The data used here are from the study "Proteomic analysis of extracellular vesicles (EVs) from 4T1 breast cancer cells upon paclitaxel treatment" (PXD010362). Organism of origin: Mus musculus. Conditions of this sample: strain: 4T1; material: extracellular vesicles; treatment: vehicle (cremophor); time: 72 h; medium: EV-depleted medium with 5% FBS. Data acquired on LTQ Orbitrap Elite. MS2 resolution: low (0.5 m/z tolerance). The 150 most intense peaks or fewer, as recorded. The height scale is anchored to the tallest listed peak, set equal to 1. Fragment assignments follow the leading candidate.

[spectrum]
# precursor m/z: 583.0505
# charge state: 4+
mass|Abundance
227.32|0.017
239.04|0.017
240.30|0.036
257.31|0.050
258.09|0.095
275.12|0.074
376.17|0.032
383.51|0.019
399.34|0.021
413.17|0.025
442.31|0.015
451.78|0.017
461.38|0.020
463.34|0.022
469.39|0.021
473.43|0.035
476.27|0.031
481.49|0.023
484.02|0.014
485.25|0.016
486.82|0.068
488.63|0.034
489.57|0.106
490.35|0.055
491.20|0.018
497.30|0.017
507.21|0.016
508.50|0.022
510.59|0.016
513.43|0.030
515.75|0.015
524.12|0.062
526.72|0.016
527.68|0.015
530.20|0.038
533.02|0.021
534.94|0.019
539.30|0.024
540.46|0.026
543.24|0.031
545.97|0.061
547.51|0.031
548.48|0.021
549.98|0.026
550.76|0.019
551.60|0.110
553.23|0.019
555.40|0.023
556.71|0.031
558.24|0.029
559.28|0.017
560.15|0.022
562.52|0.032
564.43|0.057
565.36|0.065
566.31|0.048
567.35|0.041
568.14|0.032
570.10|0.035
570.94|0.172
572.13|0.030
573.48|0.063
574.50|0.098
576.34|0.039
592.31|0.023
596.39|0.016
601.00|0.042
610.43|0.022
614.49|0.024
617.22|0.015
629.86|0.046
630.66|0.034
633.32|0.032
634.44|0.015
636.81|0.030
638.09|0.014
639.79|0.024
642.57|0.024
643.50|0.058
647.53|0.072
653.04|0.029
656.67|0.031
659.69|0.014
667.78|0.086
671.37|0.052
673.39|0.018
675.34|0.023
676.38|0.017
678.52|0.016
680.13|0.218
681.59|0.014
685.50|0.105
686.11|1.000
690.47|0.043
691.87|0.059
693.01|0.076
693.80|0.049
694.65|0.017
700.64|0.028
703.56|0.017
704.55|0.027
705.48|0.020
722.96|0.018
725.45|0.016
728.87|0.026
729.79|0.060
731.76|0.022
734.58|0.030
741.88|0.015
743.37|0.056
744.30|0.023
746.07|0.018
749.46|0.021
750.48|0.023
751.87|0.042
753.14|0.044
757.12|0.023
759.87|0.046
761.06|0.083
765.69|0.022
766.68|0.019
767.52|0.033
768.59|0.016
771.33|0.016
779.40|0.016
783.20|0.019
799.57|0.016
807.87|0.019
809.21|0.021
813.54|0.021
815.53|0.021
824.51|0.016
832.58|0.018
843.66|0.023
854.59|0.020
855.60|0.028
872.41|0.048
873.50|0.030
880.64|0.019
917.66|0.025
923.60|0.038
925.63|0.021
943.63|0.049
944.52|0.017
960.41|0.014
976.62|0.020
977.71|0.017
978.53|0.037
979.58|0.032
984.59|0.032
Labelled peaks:
686.11: b7
Rank 1: [+42.0106]-TEAGATLTVKEDQIFPMNPPK
Reliability: toss-up
Observed mass: 2328.173 Da